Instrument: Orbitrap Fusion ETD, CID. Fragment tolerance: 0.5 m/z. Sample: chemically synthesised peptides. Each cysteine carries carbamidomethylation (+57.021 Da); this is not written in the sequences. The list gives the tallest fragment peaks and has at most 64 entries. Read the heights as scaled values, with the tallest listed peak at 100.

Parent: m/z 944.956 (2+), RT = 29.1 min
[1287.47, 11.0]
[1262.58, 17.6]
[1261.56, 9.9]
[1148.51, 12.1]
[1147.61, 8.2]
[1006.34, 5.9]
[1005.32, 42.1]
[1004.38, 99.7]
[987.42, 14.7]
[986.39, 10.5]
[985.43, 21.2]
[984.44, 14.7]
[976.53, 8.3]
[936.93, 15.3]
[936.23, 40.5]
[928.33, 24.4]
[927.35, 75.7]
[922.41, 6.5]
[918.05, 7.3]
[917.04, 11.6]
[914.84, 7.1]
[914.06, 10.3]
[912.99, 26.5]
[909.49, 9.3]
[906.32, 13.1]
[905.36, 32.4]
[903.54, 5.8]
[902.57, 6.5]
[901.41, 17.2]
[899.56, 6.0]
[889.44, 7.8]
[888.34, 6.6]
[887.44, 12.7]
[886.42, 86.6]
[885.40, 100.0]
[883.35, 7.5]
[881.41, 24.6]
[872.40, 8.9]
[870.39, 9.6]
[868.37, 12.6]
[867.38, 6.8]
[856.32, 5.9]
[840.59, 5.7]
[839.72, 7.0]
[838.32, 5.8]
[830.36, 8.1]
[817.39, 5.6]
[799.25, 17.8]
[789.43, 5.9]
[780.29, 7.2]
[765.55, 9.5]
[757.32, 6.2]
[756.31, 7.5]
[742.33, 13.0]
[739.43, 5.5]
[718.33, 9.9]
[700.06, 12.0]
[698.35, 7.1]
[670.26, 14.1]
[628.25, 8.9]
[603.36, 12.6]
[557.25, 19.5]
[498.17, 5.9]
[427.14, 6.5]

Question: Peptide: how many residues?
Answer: 16 residues long.

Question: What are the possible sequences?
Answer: MVEMHNYVPANSLQQK - 0.99

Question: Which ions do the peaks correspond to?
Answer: 603.36 [y(5)] | 628.25 [b(5)] | 700.06 [y(12)(2+)] | 742.33 [b(6)] | 756.31 [y(13)-H2O(2+)] | 765.55 [y(13)(2+)] | 867.38 [y(8)-H2O] | 885.40 [y(8)] | 905.36 [b(7)] | 906.32 [b(7) M+1] | 936.23 [precursor-H2O(2+)] | 984.44 [y(9)] | 987.42 [b(8)-NH3] | 1004.38 [b(8)] | 1005.32 [b(8) M+1] | 1147.61 [y(10)] | 1261.56 [y(11)]

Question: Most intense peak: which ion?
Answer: m/z 885.40 is assigned as y(8), that is, the last 8 residues (PANSLQQK), charge 1+.

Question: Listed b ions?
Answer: b5, b6, b7 and b8.

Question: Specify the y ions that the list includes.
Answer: y5, y8, y9, y10, y11, y12 and y13.